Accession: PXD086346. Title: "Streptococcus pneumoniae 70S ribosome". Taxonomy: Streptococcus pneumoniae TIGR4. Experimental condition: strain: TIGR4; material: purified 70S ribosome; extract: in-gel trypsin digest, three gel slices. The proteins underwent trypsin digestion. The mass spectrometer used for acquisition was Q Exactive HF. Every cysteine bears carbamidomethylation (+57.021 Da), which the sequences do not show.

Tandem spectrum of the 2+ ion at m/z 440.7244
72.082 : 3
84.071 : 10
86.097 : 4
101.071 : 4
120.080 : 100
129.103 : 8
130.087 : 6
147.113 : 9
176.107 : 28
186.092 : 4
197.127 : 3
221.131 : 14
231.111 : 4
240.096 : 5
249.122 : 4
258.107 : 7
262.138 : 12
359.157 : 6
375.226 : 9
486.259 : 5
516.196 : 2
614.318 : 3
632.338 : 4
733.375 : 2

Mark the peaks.
147.113 y1
262.138 y2
375.226 y3
632.338 y5
733.375 y6
249.122 b2
129.103 y1-H2O
130.087 y1-NH3
486.259 y4-NH3
614.318 y5-H2O
231.111 b2-H2O
221.131 a2
258.107 internal EQ
359.157 internal TEQ
86.097 Imm-L/I
101.071 Imm-Q
120.080 Imm-F

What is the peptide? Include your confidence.
- FTEQIDK	0.99

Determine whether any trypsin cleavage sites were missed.
It has none.

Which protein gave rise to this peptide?
Methyltransferase (SP_1378, A0A0H2UQI1), residues 344 to 350.